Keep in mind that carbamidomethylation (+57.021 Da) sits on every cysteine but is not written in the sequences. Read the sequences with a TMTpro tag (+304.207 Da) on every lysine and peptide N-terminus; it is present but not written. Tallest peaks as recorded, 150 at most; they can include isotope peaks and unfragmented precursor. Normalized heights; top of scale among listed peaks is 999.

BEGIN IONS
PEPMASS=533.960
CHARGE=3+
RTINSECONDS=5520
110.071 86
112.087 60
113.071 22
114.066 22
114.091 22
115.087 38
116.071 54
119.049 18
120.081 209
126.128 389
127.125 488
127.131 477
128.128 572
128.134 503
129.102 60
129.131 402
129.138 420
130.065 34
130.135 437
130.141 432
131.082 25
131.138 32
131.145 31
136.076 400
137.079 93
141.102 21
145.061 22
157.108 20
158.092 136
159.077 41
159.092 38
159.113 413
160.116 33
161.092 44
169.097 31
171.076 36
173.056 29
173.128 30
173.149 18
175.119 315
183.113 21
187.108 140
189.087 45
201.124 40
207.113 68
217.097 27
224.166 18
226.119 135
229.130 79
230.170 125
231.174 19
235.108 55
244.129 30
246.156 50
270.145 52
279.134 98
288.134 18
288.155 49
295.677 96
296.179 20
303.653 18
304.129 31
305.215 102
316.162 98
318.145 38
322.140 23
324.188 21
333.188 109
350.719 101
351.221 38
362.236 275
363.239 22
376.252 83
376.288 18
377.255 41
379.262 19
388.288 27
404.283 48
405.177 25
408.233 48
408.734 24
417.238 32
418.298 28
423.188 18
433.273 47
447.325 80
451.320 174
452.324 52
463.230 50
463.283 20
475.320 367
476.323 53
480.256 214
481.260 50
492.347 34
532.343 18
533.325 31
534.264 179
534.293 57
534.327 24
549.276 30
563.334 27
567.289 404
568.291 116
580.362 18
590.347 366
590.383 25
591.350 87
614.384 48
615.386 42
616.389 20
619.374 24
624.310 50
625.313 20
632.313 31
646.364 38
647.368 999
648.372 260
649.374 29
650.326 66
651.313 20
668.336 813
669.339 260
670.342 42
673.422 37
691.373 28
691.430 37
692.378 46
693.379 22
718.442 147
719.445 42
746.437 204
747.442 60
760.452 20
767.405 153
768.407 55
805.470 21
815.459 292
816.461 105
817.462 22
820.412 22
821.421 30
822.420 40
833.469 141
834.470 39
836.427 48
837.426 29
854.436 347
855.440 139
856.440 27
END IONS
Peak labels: y1 175.119, y2 246.156, y3 333.188, y4 480.256, y5 567.289, y6 668.336, y7 767.405, y8 854.436, b1 362.236, b2 475.320, b3 590.347, b4 647.368, b5 746.437, b6 833.469, y1-H2O 157.108, y1-NH3 158.092, y2-NH3 229.130, y3-NH3 316.162, y4-NH3 463.230, y5-H2O 549.276, y6-H2O 650.326, y6-NH3 651.313, y8-H2O 836.427, b6-H2O 815.459, a2 447.325, a4 619.374, a5 718.442, a6 805.470, SA-CO internal 131.082, DG-CO internal 145.061, SA internal 159.077, VS-CO internal 159.113, TS-CO internal 161.092, VS-H2O internal 169.097, TS-H2O internal 171.076, DG internal 173.056, VT-CO internal 173.128, VT-H2O internal 183.113, VS internal 187.108, TS internal 189.087, VT internal 201.124, SF-CO internal 207.113, SF-H2O internal 217.097, GVS-H2O internal 226.119, SF internal 235.108, GVS internal 244.129, SVT-H2O internal 270.145, SVT internal 288.155, SFS-H2O internal 304.129, SFS internal 322.140, TSFS internal 423.188, imm(R-NH3) 112.087, imm(F) 120.081, tag ion 305.215, reporter 126.128, reporter 127.125, reporter 127.131, reporter 128.128, reporter 128.134, reporter 129.131, reporter 129.138, reporter 130.135, reporter 130.141, reporter 131.138, reporter 131.145, VS-CO internal 13C 160.116, b1 13C 363.239, b2 13C 476.323, y4 13C 481.260, y5 13C 568.291, b3 13C 591.350, b4 13C 648.372, b4 13C2 649.374, y6 13C 669.339, y6 13C2 670.342, a5 13C 719.445, b5 13C 747.442, y7 13C 768.407, b6-H2O 13C 816.461, b6-H2O 13C2 817.462, b6 13C 834.470, y8-H2O 13C 837.426, y8 13C 855.440, y8 13C2 856.440
Top candidate: GIDGVSVTSFSAR (confidence 0.99)
PTMs: only the fixed ones | Intensity explained: 81% | Backbone bonds with an ion: 12 of 12 | From protein: NIF3-like protein 1 (NIF3L1, Q9GZT8) | Order taken from the database: none

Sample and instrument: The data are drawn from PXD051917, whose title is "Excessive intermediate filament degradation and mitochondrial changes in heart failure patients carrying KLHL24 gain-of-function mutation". Species sampled: Homo sapiens. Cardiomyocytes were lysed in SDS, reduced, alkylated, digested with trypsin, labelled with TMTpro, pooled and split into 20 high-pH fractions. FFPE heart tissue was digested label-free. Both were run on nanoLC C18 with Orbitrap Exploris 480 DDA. Enzyme used for proteolysis: trypsin. MS/MS on Orbitrap Exploris 480, fragmentation by HCD.